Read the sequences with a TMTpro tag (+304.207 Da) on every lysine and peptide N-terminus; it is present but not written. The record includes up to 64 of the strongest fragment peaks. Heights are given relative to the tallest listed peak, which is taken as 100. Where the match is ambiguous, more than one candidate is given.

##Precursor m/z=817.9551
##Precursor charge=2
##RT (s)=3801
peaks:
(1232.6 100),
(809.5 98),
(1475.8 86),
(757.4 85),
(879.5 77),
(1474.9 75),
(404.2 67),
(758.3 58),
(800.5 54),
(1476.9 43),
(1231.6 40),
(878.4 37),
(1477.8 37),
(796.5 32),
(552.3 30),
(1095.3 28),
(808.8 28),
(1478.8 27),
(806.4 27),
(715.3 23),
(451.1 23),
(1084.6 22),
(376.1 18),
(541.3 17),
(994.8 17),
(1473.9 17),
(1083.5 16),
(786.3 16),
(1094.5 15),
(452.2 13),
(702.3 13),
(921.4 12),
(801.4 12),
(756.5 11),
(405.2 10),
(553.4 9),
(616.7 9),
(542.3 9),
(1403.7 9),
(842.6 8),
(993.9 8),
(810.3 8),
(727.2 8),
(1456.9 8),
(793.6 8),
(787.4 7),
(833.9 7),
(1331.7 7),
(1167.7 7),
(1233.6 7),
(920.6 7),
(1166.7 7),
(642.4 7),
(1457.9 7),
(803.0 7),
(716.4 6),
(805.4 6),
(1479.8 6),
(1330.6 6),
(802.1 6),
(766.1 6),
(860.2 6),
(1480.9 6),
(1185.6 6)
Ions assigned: y1 +K (451.1); y2 +T (552.3); y3 +Y (715.3); y4 +Y (878.4); y6 +TD (1094.5); y7 +H (1231.6); b1 +V (404.2); b2 +H (541.3); b3 +T (642.4); b4 +D (757.4); b5 +Y (920.6); b6 +Y (1083.5); a1 (376.1); precursor-H2O^2 (808.8); b1 13C (405.2); y2 13C (553.4); y3 13C (716.4)
Peptide candidates:
* VHTDYYTK (prob. 0.99)
PTMs: only the fixed ones
Elemental formula: C63[13C]14H117N13[15N]4O21
Monoisotopic mass: 1633.8961 Da
Share of listed intensity explained: 29%
Backbone bonds with an ion: 7 of 7
From protein: RNA polymerase II subunit A C-terminal domain phosphatase (Ctdp1, Q7TSG2)
Organism: Mus musculus
Precursor neutral mass: 1633.896 Da
Order not shown by the fragments: none

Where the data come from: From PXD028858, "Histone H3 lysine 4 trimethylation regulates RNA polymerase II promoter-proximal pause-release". Sample origin: Mus musculus. Sample conditions: strain: E14 embryonic stem cells, DPY30-mAID; material: cells; extract: immunoprecipitate; mixed conditions: vehicle (DMSO) 0 h and auxin 8 h; anti-RNA polymerase II and IgG control pull-downs. Protein cleavage by trypsin. Note that the data were acquired on Orbitrap Fusion Lumos with CID fragmentation. Fragments were measured at unit resolution, so match them within 0.5 m/z.